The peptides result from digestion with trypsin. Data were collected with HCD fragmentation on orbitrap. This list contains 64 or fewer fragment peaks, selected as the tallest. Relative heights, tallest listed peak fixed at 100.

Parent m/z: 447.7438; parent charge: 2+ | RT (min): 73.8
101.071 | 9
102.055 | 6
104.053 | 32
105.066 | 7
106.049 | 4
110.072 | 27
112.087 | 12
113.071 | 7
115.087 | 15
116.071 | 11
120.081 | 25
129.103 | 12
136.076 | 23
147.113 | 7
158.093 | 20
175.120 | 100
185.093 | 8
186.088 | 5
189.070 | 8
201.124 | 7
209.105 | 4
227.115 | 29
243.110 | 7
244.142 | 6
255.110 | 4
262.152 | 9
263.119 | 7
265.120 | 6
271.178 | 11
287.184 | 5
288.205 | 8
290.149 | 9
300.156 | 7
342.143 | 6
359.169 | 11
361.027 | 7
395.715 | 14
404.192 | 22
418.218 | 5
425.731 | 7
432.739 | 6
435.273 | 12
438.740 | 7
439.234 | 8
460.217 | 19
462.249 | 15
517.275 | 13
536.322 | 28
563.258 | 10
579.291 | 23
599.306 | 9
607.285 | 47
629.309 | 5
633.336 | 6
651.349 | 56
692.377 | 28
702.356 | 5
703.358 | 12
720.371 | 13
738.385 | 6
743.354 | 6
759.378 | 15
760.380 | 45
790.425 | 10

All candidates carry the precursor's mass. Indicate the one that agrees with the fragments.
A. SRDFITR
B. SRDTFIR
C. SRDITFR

SRDTFIR (B).

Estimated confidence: 0.99
Interpreted peaks: y1 175.12 | y5 651.35 | b5 607.29 | b2-NH3 227.12 | y4 536.32 | a6 692.38 | imm(F) 120.08 | a5 579.29 | y1-NH3 158.09 | b4 460.22 | y6-NH3^2 395.72 | b6 720.37 | imm(R-NH3) 112.09 | y3 435.27 | b3 359.17 | y2-NH3 271.18 | y6-NH3 790.43 | precursor-NH3^2 439.23 | y2 288.21 | precursor-H2O^2 438.74 | b2 244.14 | b3-NH3 342.14 | y5-H2O 633.34 | b6-H2O 702.36